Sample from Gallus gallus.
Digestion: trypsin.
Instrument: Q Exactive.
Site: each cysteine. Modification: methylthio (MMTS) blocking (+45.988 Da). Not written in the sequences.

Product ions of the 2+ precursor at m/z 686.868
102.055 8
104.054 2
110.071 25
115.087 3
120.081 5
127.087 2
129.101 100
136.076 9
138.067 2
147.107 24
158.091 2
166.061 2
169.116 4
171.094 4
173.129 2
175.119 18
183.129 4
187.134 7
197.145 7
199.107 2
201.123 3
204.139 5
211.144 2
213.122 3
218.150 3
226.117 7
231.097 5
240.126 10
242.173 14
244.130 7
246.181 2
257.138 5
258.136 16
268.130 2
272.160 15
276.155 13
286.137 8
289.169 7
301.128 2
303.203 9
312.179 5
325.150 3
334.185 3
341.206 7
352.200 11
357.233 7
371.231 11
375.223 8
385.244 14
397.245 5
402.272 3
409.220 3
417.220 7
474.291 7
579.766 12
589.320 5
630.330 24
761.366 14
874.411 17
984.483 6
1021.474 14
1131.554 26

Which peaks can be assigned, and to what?
y2 +EK	276.155
y3 +V	375.223
y4 +V	474.291
y5 +D	589.320
y7 +GD	761.366
y10 +EQL	1131.554
y11^2 +K	630.330
b3 +IKE	371.231
y1-H2O	129.101
y9-H2O	984.483
imm E	102.055

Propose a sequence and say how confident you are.
IKEQLGDDVVEK (99%)

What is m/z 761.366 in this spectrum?
That's y7 at m/z 761.366, in other words the last 7 residues (GDDVVEK), charge 1+.